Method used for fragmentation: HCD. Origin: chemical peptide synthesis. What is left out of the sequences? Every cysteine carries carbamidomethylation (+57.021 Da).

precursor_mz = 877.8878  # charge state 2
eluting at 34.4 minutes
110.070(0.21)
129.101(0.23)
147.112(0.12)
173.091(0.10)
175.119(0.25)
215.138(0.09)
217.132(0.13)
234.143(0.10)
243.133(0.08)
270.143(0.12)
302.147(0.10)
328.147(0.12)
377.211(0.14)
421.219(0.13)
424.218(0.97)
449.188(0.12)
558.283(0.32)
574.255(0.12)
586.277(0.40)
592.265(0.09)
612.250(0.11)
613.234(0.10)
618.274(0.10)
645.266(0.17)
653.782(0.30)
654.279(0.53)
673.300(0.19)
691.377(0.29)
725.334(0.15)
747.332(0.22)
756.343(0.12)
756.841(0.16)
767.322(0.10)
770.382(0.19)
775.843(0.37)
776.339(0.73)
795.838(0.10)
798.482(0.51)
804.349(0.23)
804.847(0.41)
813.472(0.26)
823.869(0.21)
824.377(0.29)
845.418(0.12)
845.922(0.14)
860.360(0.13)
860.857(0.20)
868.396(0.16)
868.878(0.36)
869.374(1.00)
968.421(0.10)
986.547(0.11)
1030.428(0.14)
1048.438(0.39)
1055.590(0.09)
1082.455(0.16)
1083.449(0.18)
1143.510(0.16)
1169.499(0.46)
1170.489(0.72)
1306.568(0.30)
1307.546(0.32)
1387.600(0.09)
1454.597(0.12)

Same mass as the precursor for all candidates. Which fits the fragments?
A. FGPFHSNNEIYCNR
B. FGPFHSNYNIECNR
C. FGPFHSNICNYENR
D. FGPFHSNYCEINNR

The answer is A.

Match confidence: confident
Annotation: imm(H) = 110.070 | y1 = 175.119 | b3 = 302.147 | y3 = 449.188 | b5 = 586.277 | y4 = 612.250 | y10-NH3²⁺ = 645.266 | y10²⁺ = 653.782 | b6 = 673.300 | y5 = 725.334 | y12-NH3²⁺ = 767.322 | y12²⁺ = 775.843 | y13-NH3²⁺ = 795.838 | y13²⁺ = 804.349 | y13²⁺ 13C = 804.847 | precursor-H2O²⁺ = 868.878 | precursor-NH3²⁺ = 869.374 | y7 = 968.421 | b9 = 1030.428 | y8 = 1082.455 | y8 13C = 1083.449 | b10 = 1143.510 | y9 = 1169.499 | b11 = 1306.568